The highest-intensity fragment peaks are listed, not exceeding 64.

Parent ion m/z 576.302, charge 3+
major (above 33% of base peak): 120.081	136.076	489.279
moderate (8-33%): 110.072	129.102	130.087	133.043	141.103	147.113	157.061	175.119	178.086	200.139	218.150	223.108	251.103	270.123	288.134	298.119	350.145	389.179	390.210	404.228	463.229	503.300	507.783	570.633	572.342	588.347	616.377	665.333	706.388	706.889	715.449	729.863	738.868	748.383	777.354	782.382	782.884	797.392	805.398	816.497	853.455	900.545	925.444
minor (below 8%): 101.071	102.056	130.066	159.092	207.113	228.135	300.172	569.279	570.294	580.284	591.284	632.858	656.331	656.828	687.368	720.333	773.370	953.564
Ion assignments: y1 (147.113); y2 (218.150); y6 (572.342); y7 (687.368); y10++ (507.783); y12++ (632.858); y13++ (706.388); y1-H2O (129.102); y1-NH3 (130.087); y2-H2O (200.139); b2-H2O (298.119); b9-H2O++ (569.279); b14-NH3++ (782.382); a1 (102.056); a2 (288.134); prec-H2O+++ (570.294); H immonium (110.072); F immonium (120.081); W immonium (159.092); prec-H2O+++ isotope (570.633); y13++ isotope (706.889); b14-NH3++ isotope (782.884)
Peptide call: EWFLHAAK(cam)DPSAVAK (leaning, 70%); alternatively something unlisted (doubtful, 30%)

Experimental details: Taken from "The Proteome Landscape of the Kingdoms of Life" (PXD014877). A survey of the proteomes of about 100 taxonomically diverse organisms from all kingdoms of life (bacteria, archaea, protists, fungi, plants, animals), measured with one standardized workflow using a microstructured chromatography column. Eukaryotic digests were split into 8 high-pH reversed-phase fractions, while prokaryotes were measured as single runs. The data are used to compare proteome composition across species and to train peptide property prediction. Conditions of this sample: organism: Gallus gallus; fraction: high-pH fraction 7. The protein sample was treated with trypsin for digestion. Fragment spectra were generated by HCD and measured on Q Exactive.